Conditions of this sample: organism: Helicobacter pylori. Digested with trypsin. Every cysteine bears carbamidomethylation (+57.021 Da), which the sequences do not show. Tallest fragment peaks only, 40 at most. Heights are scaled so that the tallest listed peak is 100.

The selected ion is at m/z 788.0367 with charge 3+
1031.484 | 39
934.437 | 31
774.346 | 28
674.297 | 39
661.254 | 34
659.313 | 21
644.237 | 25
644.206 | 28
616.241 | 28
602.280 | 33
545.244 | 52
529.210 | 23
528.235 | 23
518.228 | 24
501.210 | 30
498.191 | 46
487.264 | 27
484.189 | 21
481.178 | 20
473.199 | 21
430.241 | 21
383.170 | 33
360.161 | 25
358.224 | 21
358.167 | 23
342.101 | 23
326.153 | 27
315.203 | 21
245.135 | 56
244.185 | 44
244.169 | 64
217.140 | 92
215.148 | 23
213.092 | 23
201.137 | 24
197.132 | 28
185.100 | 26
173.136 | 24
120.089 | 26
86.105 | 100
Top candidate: DPNNGYISLEIDPFLEDDAPK
Confidence: probable, 90%
Modified residues: none
Formula: C105H156N24O38
Theoretical neutral mass: 2361.1012 Da
Precursor error: -5.5 ppm
Bond coverage: 8 of 20
Source protein: Transaldolase (tal, A0AAE7P948)
Species: Helicobacter pylori
Measured neutral mass: 2361.088 Da
Order not fixed by the main ion series: D1-G5, S8-D12, F14-L15, E16-D18, P20-K21
Ions assigned:
244.169 → y2
315.203 → y3
498.191 → b5
528.235 → y5-NH3
602.280 → internal PFLED
644.237 → b6-NH3
659.313 → internal PNNGYI
661.254 → b6
674.297 → y6
774.346 → b7
934.437 → y8
1031.484 → y9